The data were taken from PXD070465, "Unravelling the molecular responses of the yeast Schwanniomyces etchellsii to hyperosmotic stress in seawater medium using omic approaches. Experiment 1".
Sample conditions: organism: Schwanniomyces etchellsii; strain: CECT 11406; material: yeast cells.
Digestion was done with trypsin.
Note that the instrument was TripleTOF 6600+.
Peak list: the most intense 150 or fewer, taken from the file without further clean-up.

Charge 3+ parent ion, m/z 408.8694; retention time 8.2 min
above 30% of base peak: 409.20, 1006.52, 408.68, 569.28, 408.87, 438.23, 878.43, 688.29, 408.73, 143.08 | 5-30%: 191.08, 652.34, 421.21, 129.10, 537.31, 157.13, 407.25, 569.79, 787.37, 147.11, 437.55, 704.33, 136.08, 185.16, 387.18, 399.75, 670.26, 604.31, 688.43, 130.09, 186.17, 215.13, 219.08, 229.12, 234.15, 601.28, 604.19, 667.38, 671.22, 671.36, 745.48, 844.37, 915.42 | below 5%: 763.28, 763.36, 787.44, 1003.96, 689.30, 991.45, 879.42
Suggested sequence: SMKPEDVQYK
Confidence: very strong
Molecular formula: C53H85N13O18S | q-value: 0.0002 | Stretches of unproven order: P4-E5
Assignments: 129.10 = y1-H2O, 130.09 = y1-NH3, 136.08 = imm Y, 147.11 = y1, 191.08 = a2, 219.08 = b2, 408.87 = p 3+, 421.21 = y3-NH3, 438.23 = y3, 537.31 = y4, 569.28 = y9 2+, 652.34 = y5, 688.29 = b6, 763.36 = y6-H2O, 787.37 = b7, 878.43 = y7, 879.42 = y7 isotope, 915.42 = b8, 1006.52 = y8